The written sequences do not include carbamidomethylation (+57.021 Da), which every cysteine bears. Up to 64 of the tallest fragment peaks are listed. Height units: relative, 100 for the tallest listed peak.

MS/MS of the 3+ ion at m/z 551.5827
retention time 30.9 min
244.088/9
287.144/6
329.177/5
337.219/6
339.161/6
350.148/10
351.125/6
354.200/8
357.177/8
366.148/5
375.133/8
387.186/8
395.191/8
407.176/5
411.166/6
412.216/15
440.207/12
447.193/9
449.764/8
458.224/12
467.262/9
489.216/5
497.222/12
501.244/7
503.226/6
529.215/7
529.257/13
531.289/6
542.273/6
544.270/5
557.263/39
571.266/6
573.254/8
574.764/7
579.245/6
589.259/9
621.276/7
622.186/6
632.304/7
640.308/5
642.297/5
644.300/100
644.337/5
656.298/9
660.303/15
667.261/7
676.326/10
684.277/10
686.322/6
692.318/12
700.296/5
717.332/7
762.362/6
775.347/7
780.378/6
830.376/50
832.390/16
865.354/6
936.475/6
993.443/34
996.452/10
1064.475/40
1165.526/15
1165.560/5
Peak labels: 557.263 = y5, 644.300 = y6, 830.376 = y7, 993.443 = y8, 497.222 = y8^2, 1064.475 = y9, 1165.526 = y10, 375.133 = b4, 589.259 = b6, 660.303 = b7, 407.176 = y7-17^2, 642.297 = b7-18, 632.304 = a7, 350.148 = internal-YW, 357.177 = internal-AGDL, 387.186 = internal-GDLT
Rank 1: MAGDLTAYWSGSHEK
Chance of being right: 99%
Alternative assignments: none in contention
PTMs: none; Formula: C72H105N19O24S; Calculated mass: 1651.7301 Da; Share of listed intensity explained: 50%; Bonds covered: 7 of 14; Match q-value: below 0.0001; Protein match: Cytochrome c1 (CCNA_00507, A0A0H3C704); Location: 186-200; Organism: Caulobacter vibrioides; Specificity: one end was not made by the enzyme; Residues the ladder does not order: M1-D4, G11-K15

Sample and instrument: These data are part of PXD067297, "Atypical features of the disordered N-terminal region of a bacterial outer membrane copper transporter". The sample originates from Caulobacter vibrioides NA1000. Protein digestion was performed with trypsin. Run on timsTOF Pro.